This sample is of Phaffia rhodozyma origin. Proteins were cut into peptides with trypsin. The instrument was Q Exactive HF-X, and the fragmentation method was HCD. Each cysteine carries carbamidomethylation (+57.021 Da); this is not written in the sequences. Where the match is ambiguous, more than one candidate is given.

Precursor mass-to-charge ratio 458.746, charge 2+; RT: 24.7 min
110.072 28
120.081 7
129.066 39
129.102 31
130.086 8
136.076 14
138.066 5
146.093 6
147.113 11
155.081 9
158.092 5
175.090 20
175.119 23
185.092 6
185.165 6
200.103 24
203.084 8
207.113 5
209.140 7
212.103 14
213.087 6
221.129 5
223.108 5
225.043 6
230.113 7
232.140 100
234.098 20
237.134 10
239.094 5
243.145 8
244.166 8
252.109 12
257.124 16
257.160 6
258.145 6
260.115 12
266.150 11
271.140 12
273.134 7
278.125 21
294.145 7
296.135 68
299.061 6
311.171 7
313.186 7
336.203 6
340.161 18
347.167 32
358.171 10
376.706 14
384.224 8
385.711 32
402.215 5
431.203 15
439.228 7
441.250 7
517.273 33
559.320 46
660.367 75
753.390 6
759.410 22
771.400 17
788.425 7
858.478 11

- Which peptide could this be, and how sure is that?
  - GAQTVLDGR - 0.99

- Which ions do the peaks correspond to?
  232.140 -> y2 | 660.367 -> y6 | 559.320 -> y5 | 129.066 -> b2 | 347.167 -> y3 | 385.711 -> y7-H2O++ | 200.103 -> internal AQ | 175.119 -> y1 | 340.161 -> b4-H2O | 771.400 -> y7-NH3 | 257.124 -> b3 | 212.103 -> internal QT-H2O | 358.171 -> b4 | 230.113 -> internal QT | 788.425 -> y7 | 439.228 -> b5-H2O | 158.092 -> y1-NH3

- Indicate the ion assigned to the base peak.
  Assignment for m/z 232.140: y2, i.e. the last 2 residues (GR), charge 1+.